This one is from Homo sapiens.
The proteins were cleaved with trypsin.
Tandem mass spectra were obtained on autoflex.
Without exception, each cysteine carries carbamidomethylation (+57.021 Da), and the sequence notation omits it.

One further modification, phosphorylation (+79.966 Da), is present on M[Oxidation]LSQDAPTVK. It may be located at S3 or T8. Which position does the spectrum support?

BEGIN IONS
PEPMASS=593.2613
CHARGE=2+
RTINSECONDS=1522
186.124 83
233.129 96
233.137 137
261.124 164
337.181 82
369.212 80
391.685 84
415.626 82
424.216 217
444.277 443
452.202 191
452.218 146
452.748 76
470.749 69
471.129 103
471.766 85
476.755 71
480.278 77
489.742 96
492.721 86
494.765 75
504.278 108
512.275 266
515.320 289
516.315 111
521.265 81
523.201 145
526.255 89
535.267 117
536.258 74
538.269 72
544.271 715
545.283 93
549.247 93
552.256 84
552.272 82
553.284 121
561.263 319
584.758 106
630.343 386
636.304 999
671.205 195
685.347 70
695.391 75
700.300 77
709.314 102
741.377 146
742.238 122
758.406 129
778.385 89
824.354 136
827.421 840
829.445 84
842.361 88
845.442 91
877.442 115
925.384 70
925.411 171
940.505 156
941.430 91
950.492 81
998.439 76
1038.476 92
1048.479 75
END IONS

Site assignment: S3 (M[Oxidation]LS[Phospho]QDAPTVK). Compatible with y4 at 444.277, y5 at 515.320 and y6 at 630.343: S3. Not compatible: T8.

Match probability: 0.99
Peak assignments: a2 (233.129); b2 (261.124); int(APTV) (369.212); y4 (444.277); y9-H3PO4++ (470.749); y5 (515.320); parent-H3PO4++ (544.271); parent-CH4SO++ (561.263); parent-NH3++ (584.758); y6 (630.343); b5 (671.205); y7-NH3 (741.377); b6 (742.238); y7 (758.406); y8-H3PO4 (827.421); b8-H3PO4 (842.361); y8 (925.411); y9-H3PO4 (940.505); b9-H3PO4 (941.430); y9 (1038.476)